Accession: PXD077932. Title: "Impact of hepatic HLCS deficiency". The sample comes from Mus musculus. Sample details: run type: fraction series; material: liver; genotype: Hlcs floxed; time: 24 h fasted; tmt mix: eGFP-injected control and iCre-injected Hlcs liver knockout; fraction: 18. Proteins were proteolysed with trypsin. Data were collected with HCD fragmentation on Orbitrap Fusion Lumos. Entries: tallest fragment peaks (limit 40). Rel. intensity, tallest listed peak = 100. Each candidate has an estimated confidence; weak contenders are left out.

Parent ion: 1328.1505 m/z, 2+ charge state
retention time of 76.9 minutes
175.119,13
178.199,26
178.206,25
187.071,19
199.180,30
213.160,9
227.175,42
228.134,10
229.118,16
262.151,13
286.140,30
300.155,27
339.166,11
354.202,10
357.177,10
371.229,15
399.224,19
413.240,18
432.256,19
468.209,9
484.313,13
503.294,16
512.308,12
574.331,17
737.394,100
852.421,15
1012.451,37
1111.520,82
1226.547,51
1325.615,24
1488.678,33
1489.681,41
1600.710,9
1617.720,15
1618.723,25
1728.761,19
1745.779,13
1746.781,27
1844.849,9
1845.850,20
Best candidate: ILVEGIGEVQEYVDVC[Carbamidomethyl]DYAAGLSR
Assignment confidence: very high, 99%
PTMs: carbamidomethylation on C16
Chemical formula: C116H183N29O40S
Error: -1.3 ppm
Explained intensity: 86%
Bonds covered: 17 of 23
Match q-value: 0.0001
Protein: Alpha-aminoadipic semialdehyde dehydrogenase (Aldh7a1, Q9DBF1)
Residues: 139-162
Taxon: Mus musculus
Measured neutral mass: 2654.286 Da
Residues the ladder does not order: V3-G5, I6-E8, G21-L22
Assignments: 175.12 [y1] | 187.07 [int. EG] | 199.18 [a2] | 213.16 [int. LV] | 227.18 [b2] | 228.13 [int. VQ] | 229.12 [int. VE] | 262.15 [y2] | 286.14 [int. VEG] | 300.16 [int. EGI] | 339.17 [int. EVQ-18] | 357.18 [int. EVQ] | 399.22 [int. LVEG] | 432.26 [y4] | 484.31 [a5] | 503.29 [y5] | 512.31 [b5] | 574.33 [y6] | 737.39 [y7] | 852.42 [y8] | 1012.45 [y9] | 1111.52 [y10] | 1226.55 [y11] | 1325.62 [y12] | 1488.68 [y13] | 1489.68 [y13 iso1] | 1617.72 [y14] | 1618.72 [y14 iso1] | 1728.76 [y15-17] | 1745.78 [y15] | 1746.78 [y15 iso1] | 1844.85 [y16]